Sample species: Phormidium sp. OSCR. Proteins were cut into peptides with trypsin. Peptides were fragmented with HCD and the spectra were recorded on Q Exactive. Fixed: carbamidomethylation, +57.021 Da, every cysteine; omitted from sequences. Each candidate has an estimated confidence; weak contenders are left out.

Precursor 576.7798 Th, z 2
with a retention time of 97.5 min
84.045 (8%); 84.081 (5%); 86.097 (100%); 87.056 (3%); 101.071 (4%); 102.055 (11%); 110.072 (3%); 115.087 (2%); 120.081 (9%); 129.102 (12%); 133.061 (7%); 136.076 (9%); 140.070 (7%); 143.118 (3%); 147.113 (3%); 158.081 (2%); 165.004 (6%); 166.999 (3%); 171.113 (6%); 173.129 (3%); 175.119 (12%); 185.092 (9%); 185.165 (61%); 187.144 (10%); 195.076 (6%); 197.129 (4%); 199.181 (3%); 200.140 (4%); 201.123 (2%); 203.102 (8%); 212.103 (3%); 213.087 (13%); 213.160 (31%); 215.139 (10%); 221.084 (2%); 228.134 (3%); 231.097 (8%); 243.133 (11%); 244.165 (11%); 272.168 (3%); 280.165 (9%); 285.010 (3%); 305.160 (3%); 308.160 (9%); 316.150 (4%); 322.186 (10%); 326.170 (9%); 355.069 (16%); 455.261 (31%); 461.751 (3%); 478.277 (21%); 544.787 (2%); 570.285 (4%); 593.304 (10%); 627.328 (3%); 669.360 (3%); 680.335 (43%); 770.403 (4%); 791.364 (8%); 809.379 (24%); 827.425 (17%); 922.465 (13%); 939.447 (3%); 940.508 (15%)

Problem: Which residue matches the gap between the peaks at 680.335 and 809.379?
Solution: The gap equals 129.044 and corresponds to glutamate (E), which has a residue mass of 129.043.

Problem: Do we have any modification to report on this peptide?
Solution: No modification to report.

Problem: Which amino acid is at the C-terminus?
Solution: Arginine, R.

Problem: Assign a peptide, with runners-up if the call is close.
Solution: ETLESDGVFR
Match confidence: confident, 99%

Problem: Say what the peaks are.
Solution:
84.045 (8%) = immonium E-H2O; 84.081 (5%) = unassigned; 86.097 (100%) = immonium L/I; 87.056 (3%) = unassigned; 101.071 (4%) = unassigned; 102.055 (11%) = a1; 110.072 (3%) = unassigned; 115.087 (2%) = unassigned; 120.081 (9%) = immonium F; 129.102 (12%) = unassigned; 133.061 (7%) = unassigned; 136.076 (9%) = unassigned; 140.070 (7%) = unassigned; 143.118 (3%) = unassigned; 147.113 (3%) = unassigned; 158.081 (2%) = unassigned; 165.004 (6%) = unassigned; 166.999 (3%) = unassigned; 171.113 (6%) = unassigned; 173.129 (3%) = unassigned; 175.119 (12%) = y1; 185.092 (9%) = unassigned; 185.165 (61%) = unassigned; 187.144 (10%) = int. TL-CO; 195.076 (6%) = unassigned; 197.129 (4%) = int. TL-H2O; 199.181 (3%) = unassigned; 200.140 (4%) = unassigned; 201.123 (2%) = unassigned; 203.102 (8%) = a2; 212.103 (3%) = unassigned; 213.087 (13%) = b2-H2O; 213.160 (31%) = unassigned; 215.139 (10%) = int. TL; 221.084 (2%) = unassigned; 228.134 (3%) = unassigned; 231.097 (8%) = b2; 243.133 (11%) = int. LE; 244.165 (11%) = unassigned; 272.168 (3%) = unassigned; 280.165 (9%) = unassigned; 285.010 (3%) = unassigned; 305.160 (3%) = y2-NH3; 308.160 (9%) = unassigned; 316.150 (4%) = unassigned; 322.186 (10%) = y2; 326.170 (9%) = b3-H2O; 355.069 (16%) = unassigned; 455.261 (31%) = unassigned; 461.751 (3%) = unassigned; 478.277 (21%) = y4; 544.787 (2%) = unassigned; 570.285 (4%) = unassigned; 593.304 (10%) = y5; 627.328 (3%) = unassigned; 669.360 (3%) = unassigned; 680.335 (43%) = y6; 770.403 (4%) = unassigned; 791.364 (8%) = y7-H2O; 809.379 (24%) = y7; 827.425 (17%) = unassigned; 922.465 (13%) = y8; 939.447 (3%) = unassigned; 940.508 (15%) = unassigned

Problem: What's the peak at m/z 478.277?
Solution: It is y4 at m/z 478.277: the last 4 residues (GVFR), charge 1+.